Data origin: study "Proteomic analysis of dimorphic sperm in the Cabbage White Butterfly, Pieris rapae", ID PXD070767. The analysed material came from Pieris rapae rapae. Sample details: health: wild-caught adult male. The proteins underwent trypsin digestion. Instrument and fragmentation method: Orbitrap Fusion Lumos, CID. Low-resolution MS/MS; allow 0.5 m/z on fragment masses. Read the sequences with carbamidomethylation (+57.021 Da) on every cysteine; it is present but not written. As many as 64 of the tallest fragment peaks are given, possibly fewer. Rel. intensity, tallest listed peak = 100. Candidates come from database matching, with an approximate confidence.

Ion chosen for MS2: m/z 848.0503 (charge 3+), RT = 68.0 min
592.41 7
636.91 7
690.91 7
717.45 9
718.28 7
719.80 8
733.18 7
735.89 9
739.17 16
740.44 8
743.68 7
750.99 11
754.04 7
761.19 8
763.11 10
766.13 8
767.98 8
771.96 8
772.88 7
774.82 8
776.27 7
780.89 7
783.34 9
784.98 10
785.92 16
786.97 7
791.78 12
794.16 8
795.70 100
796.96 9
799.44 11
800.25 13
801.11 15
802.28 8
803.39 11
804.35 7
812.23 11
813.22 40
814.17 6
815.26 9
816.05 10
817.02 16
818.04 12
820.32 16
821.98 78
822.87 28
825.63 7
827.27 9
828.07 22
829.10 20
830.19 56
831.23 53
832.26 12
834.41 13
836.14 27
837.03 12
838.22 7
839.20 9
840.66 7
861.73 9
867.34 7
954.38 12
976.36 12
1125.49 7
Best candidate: EVVYNNTPTDEYYSQFNTTTR
Estimated confidence: strong
Mods: none | Calculated mass: 2541.1296 Da | Share of listed intensity explained: 14% | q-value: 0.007 | Source protein: RIB43A-like with coiled-coils protein 2 (PIBRA_LOCUS11119, A0A9P0TTQ4) | Location: 360-380 | Observed mass: 2541.129 Da | Residues the ladder does not order: E1-T7, D10-Y13, N17-R21
What each peak is: 813.22: y13^2; 820.32: b7; 739.17: y6; 954.38: y8; 803.39: b7-17; 763.11: y12^2; 861.73: y14^2; 592.41: y5; 804.35: b7-17 iso1; 867.34: y7